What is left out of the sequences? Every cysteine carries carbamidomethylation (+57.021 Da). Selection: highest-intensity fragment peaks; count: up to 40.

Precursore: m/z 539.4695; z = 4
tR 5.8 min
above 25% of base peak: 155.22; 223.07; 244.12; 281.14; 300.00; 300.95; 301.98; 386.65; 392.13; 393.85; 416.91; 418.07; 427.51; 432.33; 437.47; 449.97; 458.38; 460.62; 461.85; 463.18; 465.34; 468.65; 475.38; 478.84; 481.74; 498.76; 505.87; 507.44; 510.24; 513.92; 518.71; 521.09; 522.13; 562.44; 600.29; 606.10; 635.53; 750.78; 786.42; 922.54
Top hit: SEQ[Deamidated]HGSSSGSSSSYGQ[Deamidated]HGSGSR - leaning
Neutral mass: 2153.849 Da
Interpreted peaks: 786.42 = y8, 606.10 = y12++, 600.29 = y6, 562.44 = y11++, 463.18 = y5

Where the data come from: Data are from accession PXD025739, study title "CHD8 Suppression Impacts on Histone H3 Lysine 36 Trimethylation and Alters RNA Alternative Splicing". Taxon: Homo sapiens. Sample details: strain: iPSC-derived neural progenitor line GM8330-8; material: nuclear fraction; treatment: CHD8 immunoprecipitation (antibody NB100-60418, C-terminal); extract: co-immunoprecipitate, in-gel trypsin digest. The peptides come from proteins digested with trypsin. Setup: Orbitrap Fusion, HCD. MS2 resolution: low (0.5 m/z tolerance).